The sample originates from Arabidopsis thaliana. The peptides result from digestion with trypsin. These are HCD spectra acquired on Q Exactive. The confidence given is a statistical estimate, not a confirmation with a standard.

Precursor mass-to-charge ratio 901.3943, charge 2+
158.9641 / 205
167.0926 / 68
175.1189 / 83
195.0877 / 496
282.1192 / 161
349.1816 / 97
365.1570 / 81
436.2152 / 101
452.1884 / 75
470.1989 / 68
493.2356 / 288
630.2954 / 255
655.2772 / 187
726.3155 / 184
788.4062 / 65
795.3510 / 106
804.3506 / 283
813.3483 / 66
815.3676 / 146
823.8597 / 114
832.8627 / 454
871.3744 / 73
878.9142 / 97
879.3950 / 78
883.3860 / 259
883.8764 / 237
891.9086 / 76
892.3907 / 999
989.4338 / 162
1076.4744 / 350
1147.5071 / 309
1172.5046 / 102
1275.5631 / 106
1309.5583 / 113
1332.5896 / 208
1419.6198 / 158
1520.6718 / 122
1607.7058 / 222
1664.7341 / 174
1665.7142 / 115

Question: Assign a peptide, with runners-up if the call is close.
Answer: HGSTSGQASSSGQHGSSSR (confidence 99%)

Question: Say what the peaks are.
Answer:
m/z 892.3907: parent-H2O 2+
m/z 195.0877: b2
m/z 832.8627: y18 2+
m/z 1076.4744: y11
m/z 1147.5071: y12
m/z 493.2356: y5
m/z 804.3506: y17 2+
m/z 630.2954: y6
m/z 1607.7058: y17
m/z 1332.5896: y14
m/z 655.2772: b7
m/z 726.3155: b8
m/z 1664.7341: y18
m/z 989.4338: y10
m/z 282.1192: b3
m/z 1419.6198: y15
m/z 815.3676: y8
m/z 1520.6718: y16
m/z 823.8597: y18-H2O 2+
m/z 1309.5583: b14
m/z 1275.5631: y13
m/z 436.2152: y4
m/z 349.1816: y3
m/z 175.1189: y1
m/z 365.1570: b4-H2O
m/z 452.1884: b5-H2O
m/z 470.1989: b5
m/z 167.0926: a2
m/z 813.3483: b9

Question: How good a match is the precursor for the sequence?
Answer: Against the calculated m/z of 901.3940, the error is +0.3 ppm.